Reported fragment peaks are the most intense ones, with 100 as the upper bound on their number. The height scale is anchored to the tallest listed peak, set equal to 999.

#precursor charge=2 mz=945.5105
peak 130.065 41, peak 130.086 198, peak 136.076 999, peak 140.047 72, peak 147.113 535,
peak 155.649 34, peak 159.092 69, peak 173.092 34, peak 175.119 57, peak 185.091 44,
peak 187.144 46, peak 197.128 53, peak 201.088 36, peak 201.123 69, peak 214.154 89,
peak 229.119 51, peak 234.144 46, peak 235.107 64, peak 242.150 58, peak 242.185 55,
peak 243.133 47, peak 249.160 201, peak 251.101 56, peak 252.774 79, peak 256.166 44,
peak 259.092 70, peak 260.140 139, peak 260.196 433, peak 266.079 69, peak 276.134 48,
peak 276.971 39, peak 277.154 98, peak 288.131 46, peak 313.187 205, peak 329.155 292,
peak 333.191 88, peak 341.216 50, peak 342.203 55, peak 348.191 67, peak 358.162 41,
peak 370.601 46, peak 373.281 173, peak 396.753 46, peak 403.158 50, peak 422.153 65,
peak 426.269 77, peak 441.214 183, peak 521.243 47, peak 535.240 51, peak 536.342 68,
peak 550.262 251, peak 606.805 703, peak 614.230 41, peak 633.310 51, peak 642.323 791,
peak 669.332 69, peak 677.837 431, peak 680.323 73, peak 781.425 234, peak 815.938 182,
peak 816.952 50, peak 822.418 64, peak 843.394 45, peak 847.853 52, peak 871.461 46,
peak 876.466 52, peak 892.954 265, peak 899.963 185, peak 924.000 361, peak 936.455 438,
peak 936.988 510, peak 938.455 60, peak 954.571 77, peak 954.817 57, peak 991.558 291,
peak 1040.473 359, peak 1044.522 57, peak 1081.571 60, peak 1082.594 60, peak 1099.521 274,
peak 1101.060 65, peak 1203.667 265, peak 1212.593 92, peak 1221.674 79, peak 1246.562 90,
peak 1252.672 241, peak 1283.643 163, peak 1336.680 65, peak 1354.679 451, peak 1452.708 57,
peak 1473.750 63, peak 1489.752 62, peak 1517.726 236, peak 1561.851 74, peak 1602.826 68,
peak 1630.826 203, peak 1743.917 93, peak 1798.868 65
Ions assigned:
147.113  y1 +K
260.196  y2 +L
373.281  y3 +L
536.342  y4 +Y
954.571  y8
1561.851  y14
781.425  y14^2
329.155  b2 +[+43.0058]-ER
936.455  b8
1099.521  b9 +Y
550.262  b9^2
1212.593  b10 +L
606.805  b10^2
1283.643  b11 +A
642.323  b11^2
1354.679  b12 +A
677.837  b12^2
1517.726  b13 +Y
1630.826  b14 +L
1743.917  b15 +L
130.086  y1-NH3
242.185  y2-H2O
633.310  b11-H2O^2
1336.680  b12-H2O
669.332  b12-NH3^2
1489.752  a13
1602.826  a14
936.988  precursor-NH3^2
201.123  int(ID-CO)
229.119  int(ID)
235.107  int(AY)
249.160  int(YL-CO)
256.166  int(LAA)
277.154  int(YL)
348.191  int(YLA)
136.076  imm. Y
Interpretation: [+43.0058]-ERPPNAIDYLAAYLLK
ID confidence: low
Next best: n/a
Measured neutral mass: 1889.006 Da

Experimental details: Source species: Nematostella vectensis. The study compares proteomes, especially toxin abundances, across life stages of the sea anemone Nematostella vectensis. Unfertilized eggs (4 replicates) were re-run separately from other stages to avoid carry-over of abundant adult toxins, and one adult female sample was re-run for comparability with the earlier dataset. Proteolytic enzyme: trypsin. MS2 spectra: HCD, acquired on Q Exactive.